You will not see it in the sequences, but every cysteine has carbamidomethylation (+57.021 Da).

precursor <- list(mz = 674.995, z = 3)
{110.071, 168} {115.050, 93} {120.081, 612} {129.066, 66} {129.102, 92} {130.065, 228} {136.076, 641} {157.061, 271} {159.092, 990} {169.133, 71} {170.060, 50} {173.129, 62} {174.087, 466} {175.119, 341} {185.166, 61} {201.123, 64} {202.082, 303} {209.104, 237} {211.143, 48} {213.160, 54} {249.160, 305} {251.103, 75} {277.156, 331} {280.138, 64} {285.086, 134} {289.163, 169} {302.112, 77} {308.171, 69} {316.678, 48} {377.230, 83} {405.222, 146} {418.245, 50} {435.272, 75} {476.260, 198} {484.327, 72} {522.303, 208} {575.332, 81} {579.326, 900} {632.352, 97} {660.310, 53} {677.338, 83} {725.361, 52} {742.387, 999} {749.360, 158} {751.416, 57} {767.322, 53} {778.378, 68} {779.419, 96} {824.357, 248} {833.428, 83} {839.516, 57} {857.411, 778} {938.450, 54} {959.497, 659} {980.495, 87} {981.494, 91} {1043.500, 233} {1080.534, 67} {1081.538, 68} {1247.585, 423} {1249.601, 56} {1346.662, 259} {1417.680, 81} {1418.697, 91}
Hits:
#1 NSPVAHAVGFWDYGSFIR (confidence 90%)
Modifications: none
Molecular formula: C95H131N25O25
Bond coverage: 12 of 17
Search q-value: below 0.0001
From protein: Glycoside hydrolase family 19 catalytic domain-containing protein (LOC101254426, A0A3Q7I958)
Species: Solanum lycopersicum
Order taken from the database: N1-S2, P3-H6, F16-I17
Fragment matches: y1 +R 175.119; y3 +FI 435.272; y4 +S 522.303; y5 +G 579.326; y6 +Y 742.387; y7 +D 857.411; y8 +W 1043.500; y10 +GF 1247.585; y11 +V 1346.662; y12 +A 1417.680; b2 +NS 202.082; b7 677.338; b9 +VG 833.428; b10 +F 980.495; y3-NH3 418.245; y6-NH3 725.361; b7-NH3 660.310; a2 174.087; int AH 209.104; int WD 302.112; int VAH 308.171; int PVAH 405.222; int PVAHA 476.260; int PVAHAV 575.332; imm(H) 110.071; imm(F) 120.081; imm(Y) 136.076; imm(W) 159.092; b10 13C 981.494

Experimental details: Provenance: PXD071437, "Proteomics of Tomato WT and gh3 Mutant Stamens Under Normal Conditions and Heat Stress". Sample from Solanum lycopersicum. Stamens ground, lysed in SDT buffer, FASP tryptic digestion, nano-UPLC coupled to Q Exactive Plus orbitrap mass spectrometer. Recorded for this sample: strain: Micro-Tom; material: stamens from 10 mm floral buds. The proteins had been digested by trypsin.